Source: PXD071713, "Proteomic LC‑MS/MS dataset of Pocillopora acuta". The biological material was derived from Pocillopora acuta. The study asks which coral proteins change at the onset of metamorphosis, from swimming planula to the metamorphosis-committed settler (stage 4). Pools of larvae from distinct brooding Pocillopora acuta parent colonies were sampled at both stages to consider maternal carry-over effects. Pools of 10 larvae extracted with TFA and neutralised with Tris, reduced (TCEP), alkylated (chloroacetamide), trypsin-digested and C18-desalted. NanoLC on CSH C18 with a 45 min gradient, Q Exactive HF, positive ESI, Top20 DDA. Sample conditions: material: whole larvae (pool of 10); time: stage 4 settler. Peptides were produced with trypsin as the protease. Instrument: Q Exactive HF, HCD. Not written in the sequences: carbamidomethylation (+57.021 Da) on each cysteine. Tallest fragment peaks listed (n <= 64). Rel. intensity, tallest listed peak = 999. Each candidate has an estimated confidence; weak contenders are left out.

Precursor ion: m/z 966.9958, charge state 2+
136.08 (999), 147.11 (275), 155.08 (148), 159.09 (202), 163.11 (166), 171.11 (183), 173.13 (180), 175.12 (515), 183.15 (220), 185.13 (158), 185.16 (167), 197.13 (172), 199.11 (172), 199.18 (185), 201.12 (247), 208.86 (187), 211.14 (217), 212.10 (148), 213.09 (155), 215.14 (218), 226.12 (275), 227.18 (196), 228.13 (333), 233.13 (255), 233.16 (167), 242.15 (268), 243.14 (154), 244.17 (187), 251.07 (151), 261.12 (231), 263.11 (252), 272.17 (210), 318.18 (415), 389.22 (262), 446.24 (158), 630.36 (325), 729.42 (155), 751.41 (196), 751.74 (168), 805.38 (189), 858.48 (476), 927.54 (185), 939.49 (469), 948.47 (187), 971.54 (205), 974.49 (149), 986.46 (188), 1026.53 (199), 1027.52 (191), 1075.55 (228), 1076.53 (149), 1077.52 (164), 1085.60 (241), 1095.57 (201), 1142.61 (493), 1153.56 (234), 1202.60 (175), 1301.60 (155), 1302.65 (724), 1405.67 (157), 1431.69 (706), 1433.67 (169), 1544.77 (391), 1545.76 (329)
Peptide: FGLALECGNIEVALEAAR
Reliability: confident
Runners-up: none found
Mods: only the fixed ones
Chemical formula: C84H137N23O27S
Error: -0.2 ppm
Cleavages seen: 9 of 17
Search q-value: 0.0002
Precursor neutral mass: 1931.977 Da
Stretches of unproven order: F1-L3, N9-V12, A13-L14, E15-A17
Fragment ions: y1+ at 175.12, int GLA at 242.15, b3+ at 318.18, b4+ at 389.22, y4+ at 446.24, y6+ at 630.36, y10+ at 1085.60, y11+ at 1142.61, y12+ at 1302.65, y13+ at 1431.69, y14+ at 1544.77